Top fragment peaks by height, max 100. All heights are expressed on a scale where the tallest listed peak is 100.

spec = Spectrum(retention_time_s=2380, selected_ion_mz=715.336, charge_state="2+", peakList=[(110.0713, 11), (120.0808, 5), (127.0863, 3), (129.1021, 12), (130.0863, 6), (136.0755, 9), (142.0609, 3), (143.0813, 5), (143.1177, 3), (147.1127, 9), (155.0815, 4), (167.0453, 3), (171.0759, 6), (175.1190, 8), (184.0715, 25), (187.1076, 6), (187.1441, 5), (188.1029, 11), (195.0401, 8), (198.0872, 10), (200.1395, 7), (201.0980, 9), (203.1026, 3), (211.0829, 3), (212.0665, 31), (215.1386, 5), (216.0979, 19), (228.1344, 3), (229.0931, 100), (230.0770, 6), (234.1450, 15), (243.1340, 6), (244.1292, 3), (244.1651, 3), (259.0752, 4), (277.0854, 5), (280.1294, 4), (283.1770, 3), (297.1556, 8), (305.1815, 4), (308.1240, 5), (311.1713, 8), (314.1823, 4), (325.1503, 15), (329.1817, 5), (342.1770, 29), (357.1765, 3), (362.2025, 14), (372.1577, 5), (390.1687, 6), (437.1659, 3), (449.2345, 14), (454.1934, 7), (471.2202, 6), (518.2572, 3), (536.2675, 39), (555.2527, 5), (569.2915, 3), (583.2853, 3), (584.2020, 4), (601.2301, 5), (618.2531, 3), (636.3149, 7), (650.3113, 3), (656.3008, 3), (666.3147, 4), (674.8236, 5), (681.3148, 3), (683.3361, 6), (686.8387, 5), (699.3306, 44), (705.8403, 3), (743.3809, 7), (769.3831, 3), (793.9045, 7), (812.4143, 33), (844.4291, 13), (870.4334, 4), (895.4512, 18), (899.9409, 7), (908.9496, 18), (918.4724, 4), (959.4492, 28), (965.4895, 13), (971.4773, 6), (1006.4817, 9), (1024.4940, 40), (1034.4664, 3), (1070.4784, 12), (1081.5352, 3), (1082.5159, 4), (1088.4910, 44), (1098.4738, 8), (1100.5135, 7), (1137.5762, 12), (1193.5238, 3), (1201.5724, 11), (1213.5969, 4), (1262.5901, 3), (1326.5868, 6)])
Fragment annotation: [(147.1127, "y1"), (234.1450, "y2"), (305.1815, "y3"), (362.2025, "y4"), (449.2345, "y5"), (536.2675, "y6"), (699.3306, "y7"), (812.4143, "y8"), (959.4492, "y9"), (1088.4910, "y10"), (1201.5724, "y11"), (229.0931, "b2"), (342.1770, "b3"), (471.2202, "b4"), (618.2531, "b5"), (129.1021, "y1-H2O"), (130.0863, "y1-NH3"), (518.2572, "y6-H2O"), (681.3148, "y7-H2O"), (895.4512, "y9-CH4SO"), (1024.4940, "y10-CH4SO"), (1070.4784, "y10-H2O"), (1137.5762, "y11-CH4SO"), (211.0829, "b2-H2O"), (212.0665, "b2-NH3"), (325.1503, "b3-NH3"), (454.1934, "b4-NH3"), (601.2301, "b5-NH3"), (201.0980, "a2"), (314.1823, "a3"), (683.3361, "prec-CH4SO²⁺"), (198.0872, "SGA-H2O internal"), (200.1395, "NI-CO internal"), (215.1386, "IE-CO internal"), (216.0979, "SGA internal"), (228.1344, "NI internal"), (243.1340, "IE internal"), (259.0752, "EM(ox)-H2O internal"), (277.0854, "EM(ox) internal"), (357.1765, "NIE internal"), (372.1577, "IEM(ox)-H2O internal"), (390.1687, "IEM(ox) internal"), (136.0755, "Imm-Y")]
Proposed sequence: NNIEM(ox)LYSSGASK (99%)
Modifications: oxidation on M5 | Molecular formula: C59H96N16O23S | Calculated mass: 1428.6555 Da | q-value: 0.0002 | Neutral mass: 1428.657 Da

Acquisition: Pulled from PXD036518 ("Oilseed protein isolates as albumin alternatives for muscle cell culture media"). The sample: organism: Brassica napus; material: rapeseed protein isolate; extract: alkaline extraction, acid precipitation, soluble at pH 7.2, ultrafiltration 3 kDa. Proteins were cut into peptides with trypsin. Fragment spectra were generated by HCD and measured on Orbitrap Exploris 480.